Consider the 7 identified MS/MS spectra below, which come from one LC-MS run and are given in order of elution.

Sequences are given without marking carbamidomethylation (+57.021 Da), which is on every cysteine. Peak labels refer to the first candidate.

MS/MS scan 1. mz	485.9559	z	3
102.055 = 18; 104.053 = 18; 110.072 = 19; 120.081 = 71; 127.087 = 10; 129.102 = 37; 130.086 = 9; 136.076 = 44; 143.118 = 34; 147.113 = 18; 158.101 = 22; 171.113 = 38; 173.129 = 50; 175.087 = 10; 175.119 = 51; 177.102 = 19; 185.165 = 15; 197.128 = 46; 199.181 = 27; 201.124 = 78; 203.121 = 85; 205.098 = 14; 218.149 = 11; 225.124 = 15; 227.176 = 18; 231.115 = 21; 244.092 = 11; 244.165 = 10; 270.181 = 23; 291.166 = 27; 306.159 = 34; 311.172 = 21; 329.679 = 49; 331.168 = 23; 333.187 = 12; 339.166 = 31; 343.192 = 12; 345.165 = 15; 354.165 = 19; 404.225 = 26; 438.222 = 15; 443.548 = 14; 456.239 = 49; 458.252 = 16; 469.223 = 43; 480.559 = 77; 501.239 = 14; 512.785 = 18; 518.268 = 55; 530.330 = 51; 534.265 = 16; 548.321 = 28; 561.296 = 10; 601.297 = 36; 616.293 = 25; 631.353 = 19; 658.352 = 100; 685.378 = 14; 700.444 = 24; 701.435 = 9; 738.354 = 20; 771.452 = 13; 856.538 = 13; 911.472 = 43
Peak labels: 147.113 -> y1 +K; 218.149 -> y2 +A; 530.330 -> y6; 171.113 -> b2 +VA; 270.181 -> b3 +V; 129.102 -> y1-H2O; 130.086 -> y1-NH3; 201.124 -> y2-NH3; 143.118 -> a2
Best candidate: VAVVTGASAGIGAAIAK, 0.90

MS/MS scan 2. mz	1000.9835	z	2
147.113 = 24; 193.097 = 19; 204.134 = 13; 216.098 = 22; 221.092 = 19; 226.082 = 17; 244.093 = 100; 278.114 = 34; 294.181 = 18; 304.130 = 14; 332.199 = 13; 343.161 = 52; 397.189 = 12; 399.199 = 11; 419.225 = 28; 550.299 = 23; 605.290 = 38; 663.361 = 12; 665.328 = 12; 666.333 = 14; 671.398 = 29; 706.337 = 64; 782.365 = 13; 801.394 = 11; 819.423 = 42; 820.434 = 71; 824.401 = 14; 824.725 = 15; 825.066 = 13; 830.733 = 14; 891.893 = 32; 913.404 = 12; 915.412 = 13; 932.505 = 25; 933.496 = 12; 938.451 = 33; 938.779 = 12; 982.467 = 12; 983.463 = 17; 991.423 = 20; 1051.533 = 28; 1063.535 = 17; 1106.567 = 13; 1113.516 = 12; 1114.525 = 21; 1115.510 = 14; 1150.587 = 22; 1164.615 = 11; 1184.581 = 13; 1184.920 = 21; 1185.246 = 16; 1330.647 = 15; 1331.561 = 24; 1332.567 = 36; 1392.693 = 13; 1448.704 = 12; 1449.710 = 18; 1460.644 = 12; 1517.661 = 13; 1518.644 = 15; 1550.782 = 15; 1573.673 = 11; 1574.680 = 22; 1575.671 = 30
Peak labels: 147.113 -> y1 +K; 938.451 -> y8; 1051.533 -> y9 +I; 1164.615 -> y10 +I; 1392.693 -> y12 +NN; 1449.710 -> y13 +G; 1550.782 -> y14 +T; 304.130 -> b3-H2O
Best candidate: ASYETGNNIIAEEEGYLK, 0.90

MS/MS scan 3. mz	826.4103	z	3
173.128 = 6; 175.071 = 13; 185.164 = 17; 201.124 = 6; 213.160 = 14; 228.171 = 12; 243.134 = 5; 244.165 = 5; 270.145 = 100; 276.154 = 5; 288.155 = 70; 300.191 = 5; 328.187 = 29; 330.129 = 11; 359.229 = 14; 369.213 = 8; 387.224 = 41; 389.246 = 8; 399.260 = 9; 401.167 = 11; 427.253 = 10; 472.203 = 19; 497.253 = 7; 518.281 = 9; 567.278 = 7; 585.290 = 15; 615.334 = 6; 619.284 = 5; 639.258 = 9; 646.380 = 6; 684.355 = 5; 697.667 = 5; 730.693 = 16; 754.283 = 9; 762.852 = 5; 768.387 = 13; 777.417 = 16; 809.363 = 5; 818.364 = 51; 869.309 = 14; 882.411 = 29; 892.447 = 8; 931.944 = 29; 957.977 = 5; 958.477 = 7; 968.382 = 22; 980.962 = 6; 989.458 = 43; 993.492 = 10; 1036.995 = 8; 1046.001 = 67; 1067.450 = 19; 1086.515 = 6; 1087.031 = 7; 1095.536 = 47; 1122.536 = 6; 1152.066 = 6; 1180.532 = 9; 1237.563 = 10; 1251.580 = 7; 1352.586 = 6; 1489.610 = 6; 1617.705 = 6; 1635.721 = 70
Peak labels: 276.154 -> y2 +EK; 518.281 -> y4 +EL; 646.380 -> y5 +K; 777.417 -> y6 +M; 892.447 -> y7 +D; 993.492 -> y8 +T; 497.253 -> y8 2+; 1122.536 -> y9 +E; 1237.563 -> y10 +D; 619.284 -> y10 2+; 1352.586 -> y11 +D; 1635.721 -> y13 +PW; 818.364 -> y13 2+; 882.411 -> y14 2+ +K; 931.944 -> y15 2+ +V; 989.458 -> y16 2+ +D; 1046.001 -> y17 2+ +L; 1095.536 -> y18 2+ +V; 730.693 -> y18 3+; 768.387 -> y19 3+ +I; 175.071 -> b2 +SS; 288.155 -> b3 +I; 387.224 -> b4 +V; 615.334 -> b6 +LD; 1617.705 -> y13-H2O; 809.363 -> y13-H2O 2+; 1036.995 -> y17-H2O 2+; 1087.031 -> y18-NH3 2+; 270.145 -> b3-H2O; 369.213 -> b4-H2O; 359.229 -> a4; 173.128 -> int(SI-CO); 185.164 -> int(IV-CO); 201.124 -> int(SI); 213.160 -> int(IV); 228.171 -> int(VK); 243.134 -> int(EL); 300.191 -> int(SIV); 328.187 -> int(VLD); 427.253 -> int(VLDV)
Best candidate: SSIVLDVKPWDDETDMKELEK, 0.99

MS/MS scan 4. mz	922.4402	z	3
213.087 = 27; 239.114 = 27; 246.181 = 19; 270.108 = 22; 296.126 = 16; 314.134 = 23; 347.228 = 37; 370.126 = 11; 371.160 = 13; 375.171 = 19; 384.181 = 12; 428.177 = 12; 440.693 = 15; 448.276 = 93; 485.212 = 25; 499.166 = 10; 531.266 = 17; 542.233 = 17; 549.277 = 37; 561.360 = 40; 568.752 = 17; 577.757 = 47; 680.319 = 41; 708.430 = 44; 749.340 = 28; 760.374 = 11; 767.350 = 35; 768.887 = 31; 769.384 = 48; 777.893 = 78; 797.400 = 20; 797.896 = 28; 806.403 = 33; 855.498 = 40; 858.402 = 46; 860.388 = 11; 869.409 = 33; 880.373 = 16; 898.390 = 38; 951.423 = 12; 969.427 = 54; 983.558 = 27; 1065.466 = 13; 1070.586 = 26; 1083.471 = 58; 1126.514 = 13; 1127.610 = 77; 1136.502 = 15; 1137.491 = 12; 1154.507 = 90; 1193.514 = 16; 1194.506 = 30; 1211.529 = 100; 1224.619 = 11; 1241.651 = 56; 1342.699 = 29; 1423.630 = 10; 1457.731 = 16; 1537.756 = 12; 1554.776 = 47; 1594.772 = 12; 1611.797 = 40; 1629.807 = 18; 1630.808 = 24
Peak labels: 246.181 -> y2 +VK; 347.228 -> y3 +T; 448.276 -> y4 +T; 561.360 -> y5 +I; 708.430 -> y6 +F; 855.498 -> y7 +F; 983.558 -> y8 +Q; 1070.586 -> y9 +S; 1127.610 -> y10 +G; 1241.651 -> y11 +N; 1342.699 -> y12 +T; 1457.731 -> y13 +D; 1554.776 -> y14 +P; 777.893 -> y14 2+; 1611.797 -> y15 +G; 806.403 -> y15 2+; 239.114 -> b2 +HT; 549.277 -> b6; 680.319 -> b7 +M; 767.350 -> b8 +S; 384.181 -> b8 2+; 898.390 -> b9 +M; 969.427 -> b10 +A; 1083.471 -> b11 +N; 1154.507 -> b12 +A; 577.757 -> b12 2+; 1211.529 -> b13 +G; 1224.619 -> y11-NH3; 1537.756 -> y14-NH3; 768.887 -> y14-H2O 2+; 769.384 -> y14-NH3 2+; 1594.772 -> y15-NH3; 797.400 -> y15-H2O 2+; 797.896 -> y15-NH3 2+; 531.266 -> b6-H2O; 749.340 -> b8-H2O; 880.373 -> b9-H2O; 440.693 -> b9-H2O 2+; 951.423 -> b10-H2O; 1065.466 -> b11-H2O; 1136.502 -> b12-H2O; 1137.491 -> b12-NH3; 568.752 -> b12-H2O 2+; 1193.514 -> b13-H2O; 1194.506 -> b13-NH3; 1126.514 -> a12; 213.087 -> int(PD); 270.108 -> int(GPD); 296.126 -> int(PDT-H2O); 314.134 -> int(PDT); 375.171 -> int(GVMS); 428.177 -> int(PDTN)
Best candidate: HTGPGVMSMANAGPDTNGSQFFITTVK, 0.99

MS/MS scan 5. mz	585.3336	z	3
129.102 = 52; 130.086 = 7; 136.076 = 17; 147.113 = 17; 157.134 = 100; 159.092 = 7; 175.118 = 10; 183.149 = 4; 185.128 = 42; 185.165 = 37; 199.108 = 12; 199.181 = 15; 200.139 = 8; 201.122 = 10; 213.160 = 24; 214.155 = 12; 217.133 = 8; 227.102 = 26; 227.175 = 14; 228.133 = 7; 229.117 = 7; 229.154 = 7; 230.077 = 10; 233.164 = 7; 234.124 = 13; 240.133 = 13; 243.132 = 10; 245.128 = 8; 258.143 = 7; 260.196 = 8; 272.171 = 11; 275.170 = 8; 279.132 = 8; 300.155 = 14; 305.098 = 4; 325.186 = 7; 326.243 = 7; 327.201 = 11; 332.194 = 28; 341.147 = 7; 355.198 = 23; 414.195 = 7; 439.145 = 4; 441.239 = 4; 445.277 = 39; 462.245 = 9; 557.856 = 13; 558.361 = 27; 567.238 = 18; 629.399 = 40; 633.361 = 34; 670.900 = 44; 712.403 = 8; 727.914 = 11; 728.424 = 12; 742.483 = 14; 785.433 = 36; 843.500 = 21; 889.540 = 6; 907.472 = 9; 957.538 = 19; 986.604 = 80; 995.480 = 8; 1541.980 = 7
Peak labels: 147.113 -> y1 +K; 275.170 -> y3 +GA; 332.194 -> y4 +G; 445.277 -> y5 +L; 558.361 -> y6 +I; 629.399 -> y7 +A; 742.483 -> y8 +L; 889.540 -> y9 +F; 986.604 -> y10 +P; 557.856 -> y11 2+ +K; 670.900 -> y13 2+ +PE; 727.914 -> y14 2+ +N; 785.433 -> y15 2+ +D; 185.128 -> b2 +AL; 300.155 -> b3 +D; 414.195 -> b4 +N; 129.102 -> y1-H2O; 130.086 -> y1-NH3; 200.139 -> y2-H2O; 201.122 -> y2-NH3; 258.143 -> y3-NH3; 995.480 -> b9-NH3; 157.134 -> a2; 199.108 -> int(PE-CO); 199.181 -> int(IL-CO); 217.133 -> int(PF-CO); 227.102 -> int(PE); 227.175 -> int(IL); 228.133 -> int(LGG); 229.117 -> int(LD); 230.077 -> int(DN); 245.128 -> int(PF); 341.147 -> int(NPE); 355.198 -> int(PEK); 712.403 -> int(PEKPFL)
Best candidate: ALDNPEKPFLAILGGAK, 0.99

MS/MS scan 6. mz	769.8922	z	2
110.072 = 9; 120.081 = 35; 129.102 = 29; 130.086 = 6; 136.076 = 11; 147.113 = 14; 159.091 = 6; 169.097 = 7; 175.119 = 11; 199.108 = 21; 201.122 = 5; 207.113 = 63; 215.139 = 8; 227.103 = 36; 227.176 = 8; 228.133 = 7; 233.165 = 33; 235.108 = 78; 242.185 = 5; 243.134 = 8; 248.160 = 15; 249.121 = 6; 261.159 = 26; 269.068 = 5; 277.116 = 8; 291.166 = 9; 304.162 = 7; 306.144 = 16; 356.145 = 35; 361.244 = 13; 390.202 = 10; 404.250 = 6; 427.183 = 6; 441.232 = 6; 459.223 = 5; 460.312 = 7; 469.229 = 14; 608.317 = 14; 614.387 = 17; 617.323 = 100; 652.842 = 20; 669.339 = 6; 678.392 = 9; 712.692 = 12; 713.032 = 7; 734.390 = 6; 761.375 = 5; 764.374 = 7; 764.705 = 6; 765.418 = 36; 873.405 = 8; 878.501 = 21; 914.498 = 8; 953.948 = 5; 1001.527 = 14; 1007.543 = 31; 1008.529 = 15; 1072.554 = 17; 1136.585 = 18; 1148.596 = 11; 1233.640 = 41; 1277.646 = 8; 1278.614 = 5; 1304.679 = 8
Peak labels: 147.113 -> y1 +K; 248.160 -> y2 +T; 361.244 -> y3 +L; 460.312 -> y4 +V; 678.392 -> y6 +SM; 765.418 -> y7 +S; 878.501 -> y8 +I; 1007.543 -> y9 +E; 1136.585 -> y10 +E; 1233.640 -> y11 +P; 617.323 -> y11 2+; 1304.679 -> y12 +A; 652.842 -> y12 2+; 235.108 -> b2 +SF; 306.144 -> b3 +A; 129.102 -> y1-H2O; 130.086 -> y1-NH3; 608.317 -> y11-H2O 2+; 207.113 -> a2; 761.375 -> p-NH3 2+; 169.097 -> int(AP); 199.108 -> int(PE-CO); 201.122 -> int(IS); 215.139 -> int(LT); 227.103 -> int(PE); 243.134 -> int(EI); 356.145 -> int(PEE); 427.183 -> int(APEE); 469.229 -> int(PEEI); 120.081 -> Imm-F
Best candidate: SFAPEEISSMVLTK, 0.99

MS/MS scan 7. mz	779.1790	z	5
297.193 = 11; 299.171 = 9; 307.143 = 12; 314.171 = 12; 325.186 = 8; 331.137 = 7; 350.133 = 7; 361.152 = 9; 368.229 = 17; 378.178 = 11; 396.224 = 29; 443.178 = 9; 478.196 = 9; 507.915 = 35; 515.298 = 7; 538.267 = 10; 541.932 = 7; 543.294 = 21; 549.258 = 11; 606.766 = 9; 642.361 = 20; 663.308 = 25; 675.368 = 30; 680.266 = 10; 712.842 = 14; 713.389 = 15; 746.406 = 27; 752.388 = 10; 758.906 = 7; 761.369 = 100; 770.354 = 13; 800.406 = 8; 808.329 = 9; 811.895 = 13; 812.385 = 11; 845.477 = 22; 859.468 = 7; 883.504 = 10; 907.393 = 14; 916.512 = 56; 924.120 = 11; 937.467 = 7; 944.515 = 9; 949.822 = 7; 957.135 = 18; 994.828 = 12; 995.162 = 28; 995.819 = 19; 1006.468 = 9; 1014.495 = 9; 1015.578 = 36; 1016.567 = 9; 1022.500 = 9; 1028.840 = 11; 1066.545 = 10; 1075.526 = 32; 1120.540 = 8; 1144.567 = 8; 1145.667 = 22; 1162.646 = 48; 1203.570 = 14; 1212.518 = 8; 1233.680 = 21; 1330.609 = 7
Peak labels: 307.143 -> y2 +CK; 378.178 -> y3 +A; 800.406 -> y7; 937.467 -> y8 +H; 549.258 -> y9 2+ +C; 1212.518 -> y10 +D; 606.766 -> y10 2+; 663.308 -> y11 2+ +L; 712.842 -> y12 2+ +V; 761.369 -> y13 2+ +P; 507.915 -> y13 3+; 811.895 -> y14 2+ +T; 478.196 -> b5; 361.152 -> y3-NH3; 299.171 -> int(AQV); 350.133 -> int(SDF)
Best candidate: GASDFTAQVIVLNHPGQISNGYTPVLDCHTAHIACK, 0.90
Probable co-eluting peptide: GGPLAFVAVAGEGTALK, 2+, precursor 779.44. Ions: 325.186 -> b4; 396.224 -> b5; 543.294 -> b6; 642.361 -> b7; 675.368 -> y7; 746.406 -> y8; 845.477 -> y9; 883.504 -> b10; 916.512 -> y10; 1015.578 -> y11; 1162.646 -> y12; 1233.680 -> y13

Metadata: Sample origin: Psylliodes chrysocephalus. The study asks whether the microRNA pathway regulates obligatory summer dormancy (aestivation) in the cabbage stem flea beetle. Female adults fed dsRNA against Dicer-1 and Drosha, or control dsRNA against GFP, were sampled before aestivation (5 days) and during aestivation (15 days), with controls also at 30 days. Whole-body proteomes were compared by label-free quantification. Conditions of this sample: material: whole body, adult females (pool of 4). Enzyme: trypsin. Data were collected with HCD fragmentation on Q Exactive.